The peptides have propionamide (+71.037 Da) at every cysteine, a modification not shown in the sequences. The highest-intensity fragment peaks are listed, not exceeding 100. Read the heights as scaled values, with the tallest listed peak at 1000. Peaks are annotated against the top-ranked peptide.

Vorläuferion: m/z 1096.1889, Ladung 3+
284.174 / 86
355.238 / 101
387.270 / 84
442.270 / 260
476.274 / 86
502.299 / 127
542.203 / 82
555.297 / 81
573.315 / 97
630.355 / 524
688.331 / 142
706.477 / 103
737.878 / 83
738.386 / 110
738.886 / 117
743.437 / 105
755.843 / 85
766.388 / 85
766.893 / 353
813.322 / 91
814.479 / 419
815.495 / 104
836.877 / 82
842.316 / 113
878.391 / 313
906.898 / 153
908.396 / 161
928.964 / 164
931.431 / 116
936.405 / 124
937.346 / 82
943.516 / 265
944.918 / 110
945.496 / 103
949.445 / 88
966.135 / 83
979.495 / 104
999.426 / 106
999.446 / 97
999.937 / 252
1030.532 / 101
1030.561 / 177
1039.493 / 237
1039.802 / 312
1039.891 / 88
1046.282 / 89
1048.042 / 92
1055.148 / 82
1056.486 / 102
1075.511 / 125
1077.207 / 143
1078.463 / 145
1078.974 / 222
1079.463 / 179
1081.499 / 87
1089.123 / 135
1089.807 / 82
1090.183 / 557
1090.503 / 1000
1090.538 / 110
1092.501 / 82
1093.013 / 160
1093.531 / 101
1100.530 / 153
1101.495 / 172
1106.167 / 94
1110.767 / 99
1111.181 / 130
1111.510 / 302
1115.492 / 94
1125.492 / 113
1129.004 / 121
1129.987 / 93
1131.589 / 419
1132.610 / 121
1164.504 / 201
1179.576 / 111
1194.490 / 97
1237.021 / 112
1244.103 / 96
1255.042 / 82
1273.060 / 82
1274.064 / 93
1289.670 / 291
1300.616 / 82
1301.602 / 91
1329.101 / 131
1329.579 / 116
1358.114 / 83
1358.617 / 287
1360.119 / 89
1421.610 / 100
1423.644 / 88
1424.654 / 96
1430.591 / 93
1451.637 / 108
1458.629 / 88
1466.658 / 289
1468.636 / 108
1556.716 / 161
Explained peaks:
387.270 y3+
502.299 y4+
630.355 y5+
743.437 y6+
814.479 y7+
943.516 y8+
1030.561 y9+
1131.589 y10+
1289.670 y12+
737.878 y14++
766.388 y15++
928.964 y18++
979.495 y19++
1048.042 y20++
1466.658 y27++
355.238 b4+
442.270 b5+
573.315 b6+
688.331 b7+
931.431 b9+
1329.579 b12+
1430.591 b13+
878.391 b16++
906.898 b17++
999.446 b19++
1078.463 b21++
1129.004 b22++
1237.021 b24++
1329.101 b26++
1556.716 b30++
1039.493 y20-NH3++
555.297 b6-H2O+
813.322 b15-NH3++
1090.183 precursor-H2O+++
1090.503 precursor-NH3+++
738.386 y14++ isotope
738.886 y14++ 2nd isotope
Best candidate: AVLASMDNENM(ox)HTPDIGGQGTTSEAIQDVIR - high, 98%
Modified residues: oxidation on M11
Calculated monoisotopic mass: 3285.5242 Da
From protein: Isocitrate dehydrogenase [NAD] subunit gamma, mitochondrial (IDH3G, P51553)
Location: 351-381
Measured neutral mass: 3285.545 Da
Stretches of unproven order: A1-A4, N8-E9, N10-M11, P14-I16, G18-Q19, G20-T21, V29-I30

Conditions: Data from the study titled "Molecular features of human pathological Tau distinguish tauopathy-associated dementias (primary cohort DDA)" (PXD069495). Sampled organism(s): Homo sapiens. Sample conditions: material: cerebral cortex; clinical group: chronic traumatic encephalopathy; extract: sarkosyl-insoluble fraction. Cleavage enzyme: trypsin. Instrument = timsTOF Pro.